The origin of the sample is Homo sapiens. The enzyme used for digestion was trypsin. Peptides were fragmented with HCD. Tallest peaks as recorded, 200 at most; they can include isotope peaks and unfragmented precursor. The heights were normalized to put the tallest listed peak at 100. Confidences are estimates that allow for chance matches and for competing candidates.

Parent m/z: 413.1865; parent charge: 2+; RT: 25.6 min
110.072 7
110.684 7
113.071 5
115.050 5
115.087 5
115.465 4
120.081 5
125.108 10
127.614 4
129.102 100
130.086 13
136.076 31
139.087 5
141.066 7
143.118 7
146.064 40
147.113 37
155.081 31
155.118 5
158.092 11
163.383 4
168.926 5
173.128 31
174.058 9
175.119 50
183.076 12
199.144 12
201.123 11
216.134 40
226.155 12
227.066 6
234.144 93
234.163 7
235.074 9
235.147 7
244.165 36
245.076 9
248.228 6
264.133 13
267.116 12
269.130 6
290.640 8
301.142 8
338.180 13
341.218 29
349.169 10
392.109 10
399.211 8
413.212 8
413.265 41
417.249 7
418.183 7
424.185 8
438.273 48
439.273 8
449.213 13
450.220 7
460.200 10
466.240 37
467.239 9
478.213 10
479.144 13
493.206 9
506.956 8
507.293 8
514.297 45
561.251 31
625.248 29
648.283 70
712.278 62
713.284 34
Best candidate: LSM[+15.9949]EDSK, 0.99
Calculated mass: 824.3586 Da
Precursor mass error: -0.2 ppm
Matched intensity: 46%
Source protein: Regulation of nuclear pre-mRNA domain-containing protein 1B (RPRD1B, Q9NQG5)
Organism: Homo sapiens
Precursor neutral mass: 824.358 Da
Order not fixed by the main ion series: none
Peak assignments: {"129.102": "y1-H2O", "130.086": "y1-NH3", "147.113": "y1", "173.128": "a2", "201.123": "b2", "216.134": "y2-H2O", "234.144": "y2", "235.147": "y2 isotope", "349.169": "y3", "392.109": "internal-M[+15.9949]ED", "460.200": "y4-H2O", "478.213": "y4", "479.144": "internal-SM[+15.9949]ED", "561.251": "y5-CH4SO", "625.248": "y5", "648.283": "y6-CH4SO", "712.278": "y6", "713.284": "y6 isotope"}